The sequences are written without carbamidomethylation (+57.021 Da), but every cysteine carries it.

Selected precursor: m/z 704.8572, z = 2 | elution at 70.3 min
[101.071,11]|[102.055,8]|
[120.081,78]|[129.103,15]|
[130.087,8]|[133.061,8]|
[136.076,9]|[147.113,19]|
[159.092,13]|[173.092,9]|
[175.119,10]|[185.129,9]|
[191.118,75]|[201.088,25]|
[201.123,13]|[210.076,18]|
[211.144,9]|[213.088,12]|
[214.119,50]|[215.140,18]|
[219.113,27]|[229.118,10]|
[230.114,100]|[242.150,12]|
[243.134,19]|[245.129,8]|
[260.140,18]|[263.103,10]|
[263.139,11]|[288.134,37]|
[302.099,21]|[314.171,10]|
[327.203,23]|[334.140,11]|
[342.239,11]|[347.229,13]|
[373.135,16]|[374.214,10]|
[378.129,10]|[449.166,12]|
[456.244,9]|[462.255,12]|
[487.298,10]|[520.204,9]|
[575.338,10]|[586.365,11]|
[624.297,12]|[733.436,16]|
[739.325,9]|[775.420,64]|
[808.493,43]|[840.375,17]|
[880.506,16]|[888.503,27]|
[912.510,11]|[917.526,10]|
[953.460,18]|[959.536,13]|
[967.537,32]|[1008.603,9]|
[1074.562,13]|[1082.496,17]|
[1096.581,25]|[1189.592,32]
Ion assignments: y(1) = 147.113; y(5) = 624.297; y(6) = 739.325; y(7) = 840.375; y(8) = 953.460; y(9) = 1082.496; b(2) = 214.119; b(3) = 327.203; b(4) = 456.244; y(1)-H2O = 129.103; y(1)-NH3 = 130.087; imm. E = 102.055; imm. F = 120.081
Interpretation: [Carbamyl]-AVIELTDSNFEK [more likely than not]
Observed mass: 1407.700 Da

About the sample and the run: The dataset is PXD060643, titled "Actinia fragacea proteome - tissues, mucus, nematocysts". The analysed material came from Actinia fragacea. The sample: extract: SDT buffer protein extract, trypsin digest. Protein digestion was performed with trypsin. Mass spectrometer: Q Exactive HF. Fragmentation method: HCD.